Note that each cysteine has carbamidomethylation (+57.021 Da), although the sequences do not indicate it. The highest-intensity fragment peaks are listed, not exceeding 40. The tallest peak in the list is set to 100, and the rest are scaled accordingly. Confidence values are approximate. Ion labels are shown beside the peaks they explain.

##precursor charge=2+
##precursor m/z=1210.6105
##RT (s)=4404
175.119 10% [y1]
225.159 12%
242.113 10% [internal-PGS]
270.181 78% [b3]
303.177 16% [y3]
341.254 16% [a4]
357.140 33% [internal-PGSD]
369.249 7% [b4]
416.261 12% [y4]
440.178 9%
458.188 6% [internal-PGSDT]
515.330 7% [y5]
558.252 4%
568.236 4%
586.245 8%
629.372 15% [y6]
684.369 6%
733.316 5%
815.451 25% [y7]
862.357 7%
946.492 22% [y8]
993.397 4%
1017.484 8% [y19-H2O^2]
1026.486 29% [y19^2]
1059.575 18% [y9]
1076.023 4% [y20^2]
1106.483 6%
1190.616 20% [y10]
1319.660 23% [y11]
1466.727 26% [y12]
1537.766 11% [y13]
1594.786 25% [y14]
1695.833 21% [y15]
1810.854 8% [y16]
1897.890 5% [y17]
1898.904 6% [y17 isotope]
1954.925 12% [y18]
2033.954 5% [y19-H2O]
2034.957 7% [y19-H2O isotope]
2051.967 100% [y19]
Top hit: VGIVPGSDTGAFEMLMWNVLGAR (0.99)
Modifications: none
Formula: C108H170N28O31S2
Theoretical neutral mass: 2419.2028 Da
Error: +1.5 ppm
Matched intensity: 90%
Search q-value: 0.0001
Protein match: phosphoserine transaminase (Cthe_0295, A3DC54)
Residues: 65-87
Species: Acetivibrio thermocellus
Neutral mass: 2419.206 Da

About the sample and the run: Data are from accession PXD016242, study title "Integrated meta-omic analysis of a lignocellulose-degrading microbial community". Protein cleavage by trypsin. Precursors were fragmented using HCD; instrument: Q Exactive.